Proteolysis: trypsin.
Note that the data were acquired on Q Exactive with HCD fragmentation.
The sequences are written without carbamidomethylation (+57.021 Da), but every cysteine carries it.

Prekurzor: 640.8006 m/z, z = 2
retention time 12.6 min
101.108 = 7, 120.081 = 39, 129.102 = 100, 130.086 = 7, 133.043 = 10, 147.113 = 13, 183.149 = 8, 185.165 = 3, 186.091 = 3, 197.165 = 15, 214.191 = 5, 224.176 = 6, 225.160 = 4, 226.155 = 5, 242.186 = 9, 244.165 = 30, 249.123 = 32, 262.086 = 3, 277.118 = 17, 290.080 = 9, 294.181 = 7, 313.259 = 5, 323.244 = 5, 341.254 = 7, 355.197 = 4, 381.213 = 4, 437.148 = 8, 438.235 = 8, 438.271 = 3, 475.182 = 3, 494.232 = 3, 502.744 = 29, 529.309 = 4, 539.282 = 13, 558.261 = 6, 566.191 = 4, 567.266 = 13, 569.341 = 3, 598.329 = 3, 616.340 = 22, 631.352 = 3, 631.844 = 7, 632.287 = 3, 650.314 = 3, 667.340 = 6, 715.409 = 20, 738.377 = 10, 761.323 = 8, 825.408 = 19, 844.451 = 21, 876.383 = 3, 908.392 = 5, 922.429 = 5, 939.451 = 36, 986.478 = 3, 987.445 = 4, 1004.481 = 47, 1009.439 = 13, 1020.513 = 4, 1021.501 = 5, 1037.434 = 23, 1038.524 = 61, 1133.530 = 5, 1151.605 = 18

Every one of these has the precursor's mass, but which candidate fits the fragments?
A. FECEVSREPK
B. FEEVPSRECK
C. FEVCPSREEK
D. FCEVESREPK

The answer is A. Series b and y, matched ions: 15 for A, 6 for B, 6 for C and 10 for D.

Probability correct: 0.99
What each peak is: 101.108 -> immonium K; 120.081 -> immonium F; 129.102 -> y1-H2O; 130.086 -> y1-NH3; 133.043 -> immonium C(cam); 147.113 -> y1; 226.155 -> y2-H2O; 244.165 -> y2; 249.123 -> a2; 262.086 -> EC-CO internal; 277.118 -> b2; 290.080 -> EC internal; 355.197 -> y3-H2O; 437.148 -> b3; 494.232 -> y8-NH3²⁺; 502.744 -> y8²⁺; 529.309 -> y4; 558.261 -> y9-H2O²⁺; 566.191 -> b4; 567.266 -> y9²⁺; 598.329 -> y5-H2O; 616.340 -> y5; 632.287 -> precursor-NH3²⁺; 715.409 -> y6; 844.451 -> y7; 908.392 -> b7; 986.478 -> y8-H2O; 1004.481 -> y8; 1009.439 -> a8; 1037.434 -> b8; 1133.530 -> y9
Probably mixed in: KIVNSAQTGSFK/2 at m/z 640.35, with 242.186 -> b2; 294.181 -> y2; 341.254 -> b3; 381.213 -> y3; 438.235 -> y4; 539.282 -> y5; 667.340 -> y6; 738.377 -> y7; 825.408 -> y8; 939.451 -> y9; 1038.524 -> y10; 1151.605 -> y11